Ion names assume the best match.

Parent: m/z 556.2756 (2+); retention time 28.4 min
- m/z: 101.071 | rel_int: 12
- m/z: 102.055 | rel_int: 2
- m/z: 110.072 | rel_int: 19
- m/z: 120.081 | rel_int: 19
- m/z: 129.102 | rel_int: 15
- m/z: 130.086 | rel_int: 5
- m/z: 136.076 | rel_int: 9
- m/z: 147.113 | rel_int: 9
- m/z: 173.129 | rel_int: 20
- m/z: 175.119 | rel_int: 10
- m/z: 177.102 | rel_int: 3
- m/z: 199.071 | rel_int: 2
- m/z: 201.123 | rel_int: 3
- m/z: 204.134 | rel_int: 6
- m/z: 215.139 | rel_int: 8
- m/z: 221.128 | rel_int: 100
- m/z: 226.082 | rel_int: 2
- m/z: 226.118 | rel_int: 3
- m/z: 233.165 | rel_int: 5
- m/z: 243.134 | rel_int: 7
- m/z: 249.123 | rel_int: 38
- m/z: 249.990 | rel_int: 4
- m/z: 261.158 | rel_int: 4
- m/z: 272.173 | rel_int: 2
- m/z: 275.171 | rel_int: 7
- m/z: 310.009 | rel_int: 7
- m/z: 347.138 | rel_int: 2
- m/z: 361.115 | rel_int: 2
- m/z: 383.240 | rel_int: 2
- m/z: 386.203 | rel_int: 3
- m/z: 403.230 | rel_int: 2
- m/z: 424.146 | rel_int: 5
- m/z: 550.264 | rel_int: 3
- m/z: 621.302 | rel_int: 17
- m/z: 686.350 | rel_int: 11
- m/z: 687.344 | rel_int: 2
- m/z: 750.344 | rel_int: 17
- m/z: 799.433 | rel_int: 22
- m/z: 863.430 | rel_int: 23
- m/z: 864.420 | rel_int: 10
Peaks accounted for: 147.11 -> y1 +K, 204.13 -> y2 +G, 275.17 -> y3 +A, 403.23 -> y4 +Q, 550.26 -> y5 +M[Oxidation], 621.30 -> y6 +A, 750.34 -> y7 +E, 863.43 -> y8 +L, 249.12 -> b2 +TF, 129.10 -> y1-H2O, 130.09 -> y1-NH3, 386.20 -> y4-NH3, 686.35 -> y7-CH4SO, 799.43 -> y8-CH4SO, 221.13 -> a2, 215.14 -> int(LE-CO), 233.17 -> int(FL-CO), 243.13 -> int(LE), 261.16 -> int(FL), 347.14 -> int(AM[Oxidation]Q), 101.07 -> imm Q, 102.06 -> imm E, 120.08 -> imm F
Leading candidate: TFLEAM[Oxidation]QAGK
Confidence: 99%
Not ruled out: none
Intensity explained: 76%
Bond coverage: 8 of 9
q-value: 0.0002
Source protein: Ankyrin repeat domain-containing protein 63 (Ankrd63, A2ARS0)
Order taken from the database: T1-F2

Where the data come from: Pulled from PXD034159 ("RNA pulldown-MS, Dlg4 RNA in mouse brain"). Species sampled: Mus musculus. The sample: material: brain lysate; extract: RNA pulldown eluate (biotin elution). Protein digestion was performed with trypsin. MS/MS acquired on Q Exactive HF.